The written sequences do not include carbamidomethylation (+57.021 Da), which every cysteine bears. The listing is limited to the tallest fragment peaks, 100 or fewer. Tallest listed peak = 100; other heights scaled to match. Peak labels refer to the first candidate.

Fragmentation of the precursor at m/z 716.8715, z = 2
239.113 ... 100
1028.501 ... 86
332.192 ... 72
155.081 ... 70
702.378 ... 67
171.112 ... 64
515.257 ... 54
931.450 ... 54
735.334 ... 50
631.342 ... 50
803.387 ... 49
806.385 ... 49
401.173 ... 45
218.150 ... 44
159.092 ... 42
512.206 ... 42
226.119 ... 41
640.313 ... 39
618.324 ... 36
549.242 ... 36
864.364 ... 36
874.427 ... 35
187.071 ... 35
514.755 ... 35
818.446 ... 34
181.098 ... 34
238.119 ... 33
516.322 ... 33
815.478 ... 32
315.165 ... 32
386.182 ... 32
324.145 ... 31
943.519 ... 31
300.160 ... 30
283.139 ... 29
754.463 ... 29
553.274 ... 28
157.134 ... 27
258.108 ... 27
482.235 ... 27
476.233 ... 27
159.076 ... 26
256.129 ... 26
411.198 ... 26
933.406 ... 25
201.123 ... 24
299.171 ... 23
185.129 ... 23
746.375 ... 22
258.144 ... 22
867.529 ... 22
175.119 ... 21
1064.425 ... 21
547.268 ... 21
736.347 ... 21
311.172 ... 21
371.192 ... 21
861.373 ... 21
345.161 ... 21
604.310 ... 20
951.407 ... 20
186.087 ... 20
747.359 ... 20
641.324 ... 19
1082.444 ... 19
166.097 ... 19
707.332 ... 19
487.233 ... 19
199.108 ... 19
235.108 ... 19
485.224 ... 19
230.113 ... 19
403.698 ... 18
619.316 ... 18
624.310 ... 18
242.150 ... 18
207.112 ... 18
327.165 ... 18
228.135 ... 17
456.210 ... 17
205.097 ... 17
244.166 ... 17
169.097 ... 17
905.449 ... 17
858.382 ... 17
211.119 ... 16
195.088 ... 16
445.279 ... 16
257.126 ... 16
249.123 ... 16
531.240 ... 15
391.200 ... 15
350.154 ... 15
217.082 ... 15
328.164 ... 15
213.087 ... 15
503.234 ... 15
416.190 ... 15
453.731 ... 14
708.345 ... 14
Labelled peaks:
- 244.17: y2 +PK
- 391.20: y3 +M[Oxidation]
- 618.32: y5 +VQ
- 818.45: y7 +SI
- 187.07: b2 +GE
- 867.53: y8-CH4SO
- 159.08: a2
- 708.35: parent-NH3++
Best candidate: GEDSLLSIVQM[Oxidation]PK - fairly high
Mods: oxidation on M11 | Elemental formula: C61H105N15O22S | Mass error: +0.4 ppm | Bond coverage: 5 of 12
Probable second peptide in the scan: FGVSAAAMAVAAAPGAGGAAAAEEK (3+, m/z 716.03): b2 205.10, y4 476.23, y5 547.27, b7 604.31, y9 803.39, b9 806.39, y10 874.43, b10 905.45, y11 931.45, y12 1028.50

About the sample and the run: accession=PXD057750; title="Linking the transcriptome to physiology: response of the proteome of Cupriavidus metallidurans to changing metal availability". In terms of species, the sample is from Cupriavidus metallidurans CH34. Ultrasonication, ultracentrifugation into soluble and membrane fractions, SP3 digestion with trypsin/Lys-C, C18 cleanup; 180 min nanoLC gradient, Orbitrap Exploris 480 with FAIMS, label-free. Experimental condition: medium: Tris-buffered mineral salt medium with sodium gluconate. Protease used: trypsin. MS2 spectra: HCD, acquired on Orbitrap Exploris 480.